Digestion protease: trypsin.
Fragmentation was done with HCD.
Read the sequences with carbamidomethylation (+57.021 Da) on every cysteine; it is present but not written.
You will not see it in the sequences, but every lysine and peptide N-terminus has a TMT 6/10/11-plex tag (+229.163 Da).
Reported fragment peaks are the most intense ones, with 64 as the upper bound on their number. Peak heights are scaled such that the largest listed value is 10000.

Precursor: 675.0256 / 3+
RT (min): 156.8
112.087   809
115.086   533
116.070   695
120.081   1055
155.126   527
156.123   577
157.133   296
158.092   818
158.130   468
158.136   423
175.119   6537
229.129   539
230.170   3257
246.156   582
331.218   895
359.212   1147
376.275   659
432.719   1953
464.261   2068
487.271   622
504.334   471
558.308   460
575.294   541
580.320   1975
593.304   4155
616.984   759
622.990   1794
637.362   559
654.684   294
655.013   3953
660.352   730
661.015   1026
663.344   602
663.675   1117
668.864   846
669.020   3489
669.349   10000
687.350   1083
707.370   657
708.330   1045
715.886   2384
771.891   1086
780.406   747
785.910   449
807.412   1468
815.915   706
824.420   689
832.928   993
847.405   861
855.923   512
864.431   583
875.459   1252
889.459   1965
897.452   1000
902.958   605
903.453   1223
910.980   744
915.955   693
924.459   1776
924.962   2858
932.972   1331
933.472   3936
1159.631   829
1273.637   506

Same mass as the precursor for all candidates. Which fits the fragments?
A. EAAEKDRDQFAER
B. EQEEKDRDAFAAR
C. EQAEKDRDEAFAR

C fits best.

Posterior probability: 99%
Assignments:
112.09: imm. R-NH3
120.08: imm. F
158.09: y1-NH3
175.12: y1
229.13: y2-NH3
230.17: tag ion
246.16: y2
331.22: a1
359.21: b1
432.72: y7^2+
464.26: y4
487.27: b2
558.31: b3
575.29: y5-H2O
580.32: b6^2+
593.30: y5
660.35: y9-NH3^2+
668.86: y9^2+
669.02: parent-H2O^3+
669.35: parent-NH3^3+
687.35: b4
707.37: b8-NH3^2+
708.33: y6
715.89: b8^2+
771.89: b9-NH3^2+
780.41: b9^2+
807.41: b10-NH3^2+
824.42: y12-NH3^2+
832.93: y12^2+
847.41: y7-NH3
864.43: y7
889.46: b11^2+
1159.63: b6